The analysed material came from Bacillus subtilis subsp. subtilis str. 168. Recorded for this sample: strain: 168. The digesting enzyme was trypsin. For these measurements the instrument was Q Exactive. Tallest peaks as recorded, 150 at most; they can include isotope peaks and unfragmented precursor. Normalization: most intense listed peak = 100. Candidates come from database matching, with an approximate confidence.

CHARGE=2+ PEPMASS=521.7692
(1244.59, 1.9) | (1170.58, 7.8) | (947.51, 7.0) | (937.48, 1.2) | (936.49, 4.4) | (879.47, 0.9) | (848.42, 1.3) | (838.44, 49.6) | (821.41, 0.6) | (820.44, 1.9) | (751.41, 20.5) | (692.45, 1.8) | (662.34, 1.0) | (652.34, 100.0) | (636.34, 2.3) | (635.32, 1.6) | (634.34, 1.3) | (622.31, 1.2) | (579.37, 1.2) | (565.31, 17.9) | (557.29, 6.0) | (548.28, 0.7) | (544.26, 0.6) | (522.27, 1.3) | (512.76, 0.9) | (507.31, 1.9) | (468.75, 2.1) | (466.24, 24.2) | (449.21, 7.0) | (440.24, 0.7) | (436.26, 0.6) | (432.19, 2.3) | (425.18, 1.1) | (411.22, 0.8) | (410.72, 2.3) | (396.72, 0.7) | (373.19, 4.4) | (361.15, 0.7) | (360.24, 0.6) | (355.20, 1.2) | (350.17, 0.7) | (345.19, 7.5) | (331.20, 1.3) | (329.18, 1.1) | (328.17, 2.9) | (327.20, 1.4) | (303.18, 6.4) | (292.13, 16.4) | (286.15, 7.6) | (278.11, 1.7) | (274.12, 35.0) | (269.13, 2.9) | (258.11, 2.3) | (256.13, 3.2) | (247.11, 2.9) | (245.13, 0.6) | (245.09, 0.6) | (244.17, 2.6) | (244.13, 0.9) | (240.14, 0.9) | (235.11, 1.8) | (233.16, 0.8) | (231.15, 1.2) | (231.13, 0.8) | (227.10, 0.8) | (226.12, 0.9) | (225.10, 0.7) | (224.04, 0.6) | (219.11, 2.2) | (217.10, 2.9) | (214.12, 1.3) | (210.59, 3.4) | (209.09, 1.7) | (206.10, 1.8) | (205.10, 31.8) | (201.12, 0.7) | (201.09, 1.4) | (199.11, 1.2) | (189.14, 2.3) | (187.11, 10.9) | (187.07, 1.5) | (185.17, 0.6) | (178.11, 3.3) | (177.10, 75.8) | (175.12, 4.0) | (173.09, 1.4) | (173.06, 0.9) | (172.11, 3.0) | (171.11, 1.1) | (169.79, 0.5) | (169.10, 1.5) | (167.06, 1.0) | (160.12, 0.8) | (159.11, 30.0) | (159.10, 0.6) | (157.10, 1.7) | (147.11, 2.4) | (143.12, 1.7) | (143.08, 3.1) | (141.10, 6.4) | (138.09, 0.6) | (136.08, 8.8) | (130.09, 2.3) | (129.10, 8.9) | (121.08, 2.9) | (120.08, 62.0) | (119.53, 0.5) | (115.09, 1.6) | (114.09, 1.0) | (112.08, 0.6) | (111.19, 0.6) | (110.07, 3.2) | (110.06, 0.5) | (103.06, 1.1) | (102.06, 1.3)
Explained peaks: imm F at 120.08, imm F M+1 at 121.08, imm Y at 136.08, SV-CO internal at 159.11, SV-CO internal M+1 at 160.12, SV-H2O internal at 169.10, y1-NH3 at 172.11, a2 at 177.10, a2 M+1 at 178.11, SV internal at 187.11, y1 at 189.14, b2 at 205.10, b2 M+1 at 206.10, FS-H2O internal at 217.10, FS internal at 235.11, b3-H2O at 274.12, YN internal at 278.11, y2-NH3 at 286.15, b3 at 292.13, y2 at 303.18, SVY internal at 350.17, b4-H2O at 373.19, y7-H2O 2+ at 410.72, y7-NH3 2+ at 411.22, y3-NH3 at 449.21, y3 at 466.24, y4-NH3 at 548.28, y4 at 565.31, y5-H2O at 634.34, y5-NH3 at 635.32, y5 at 652.34, y6 at 751.41, y7-H2O at 820.44, y7 at 838.44
Possible identities:
  GFSVSVYNR(me), probable, 90%
Mods: methylation on R9
Molecular formula: C47H71N13O14
Calculated monoisotopic mass: 1041.5243 Da
Intensity explained: 78%
Backbone bonds with an ion: 7 of 8
Protein's organism: Bacillus subtilis
Measured neutral mass: 1041.524 Da